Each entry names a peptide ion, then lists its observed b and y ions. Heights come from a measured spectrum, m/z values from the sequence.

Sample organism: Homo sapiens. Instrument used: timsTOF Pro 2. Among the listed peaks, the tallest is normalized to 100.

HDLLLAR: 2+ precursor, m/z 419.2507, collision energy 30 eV
[253.0931] 40 b2
[359.2401] 42 y3
[366.1772] 75 b3
[472.3242] 58 y4
[479.2613] 26 b4
[585.4083] 83 y5
[592.3453] 45 b5
[700.4352] 100 y6

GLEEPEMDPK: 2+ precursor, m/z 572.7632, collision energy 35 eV
[244.1656] 14 y2
[300.1554] 20 b3
[359.1925] 23 y3
[429.1980] 47 b4
[490.2330] 18 y4
[526.2507] 26 b5
[619.2756] 18 y5
[716.3284] 100 y6
[845.3710] 44 y7
[974.4135] 78 y8

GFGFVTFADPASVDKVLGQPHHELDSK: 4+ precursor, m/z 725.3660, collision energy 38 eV
[234.1448] 47 y2
[262.1186] 46 b3
[574.2782] 66 y10++
[728.3574] 59 y6
[865.4163] 49 y7
[930.4841] 9 y17++
[962.4690] 64 y8
[979.0105] 71 y18++
[1036.5240] 88 y19++
[1072.0426] 100 y20++
[1145.5768] 34 y21++
[1196.1006] 54 y22++
[1245.6348] 8 y23++
[1359.7015] 64 y12

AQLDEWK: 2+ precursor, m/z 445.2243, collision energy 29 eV
[333.1921] 51 y2
[462.2347] 61 y3
[577.2617] 67 y4
[690.3457] 100 y5
[818.4043] 46 y6

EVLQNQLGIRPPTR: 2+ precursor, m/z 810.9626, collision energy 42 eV
[229.1183] 100 b2
[470.2609] 53 b4
[470.2722] 77 y4
[909.5629] 79 y8
[1446.8064] 50 b13

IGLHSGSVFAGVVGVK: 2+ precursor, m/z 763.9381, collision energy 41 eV
[303.2027] 58 y3
[421.2558] 98 b4
[508.2878] 48 b5
[558.3610] 100 y6
[629.3981] 91 y7
[751.4097] 79 b8
[875.5349] 55 y9
[898.4781] 48 b9
[1019.5884] 44 y11
[1026.5367] 70 b11
[1106.6205] 72 y12
[1125.6051] 34 b12
[1413.7849] 43 y15

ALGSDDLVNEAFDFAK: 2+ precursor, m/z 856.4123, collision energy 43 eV
[329.1819] 48 b4
[480.2453] 55 y4
[559.2358] 53 b6
[627.3137] 69 y5
[672.3199] 74 b7
[698.3508] 68 y6
[771.3883] 30 b8
[827.3934] 76 y7
[941.4363] 92 y8
[1040.5048] 100 y9
[1153.5887] 53 y10
[1232.5793] 34 b12
[1268.6157] 15 y11
[1347.6063] 42 b13
[1383.6427] 42 y12
[1470.6747] 8 y13
[1527.6962] 33 y14

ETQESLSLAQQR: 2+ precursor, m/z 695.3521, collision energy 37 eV
[359.1561] 95 b3
[502.2732] 66 y4
[575.2308] 99 b5
[615.3573] 100 y5
[688.3148] 75 b6
[702.3893] 96 y6
[815.4734] 54 y7
[902.5054] 79 y8
[1031.5480] 61 y9

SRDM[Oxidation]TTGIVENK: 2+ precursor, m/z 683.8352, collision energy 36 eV
[390.1983] 58 y3
[489.2667] 68 y4
[607.2504] 66 b5
[765.3196] 100 b7
[861.4677] 51 y8
[878.4036] 55 b8
[977.4720] 32 b9
[1106.5146] 43 b10
[1123.5299] 38 y10

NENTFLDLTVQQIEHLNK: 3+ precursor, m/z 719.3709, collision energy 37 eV
[244.0928] 19 b2
[358.1357] 70 b3
[374.2398] 80 y3
[511.2987] 72 y4
[605.3329] 100 y10++
[719.3884] 56 y12++
[753.4254] 49 y6
[881.4839] 34 y7
[957.0100] 59 y16++
[1009.5425] 59 y8
[1021.5313] 51 y17++
[1322.7427] 9 y11
[1550.8536] 51 y13

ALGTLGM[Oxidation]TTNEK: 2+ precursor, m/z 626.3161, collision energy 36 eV
[491.2460] 37 y4
[739.3291] 100 y6
[796.3505] 45 y7
[909.4346] 26 y8
[1010.4823] 35 y9
[1067.5038] 25 y10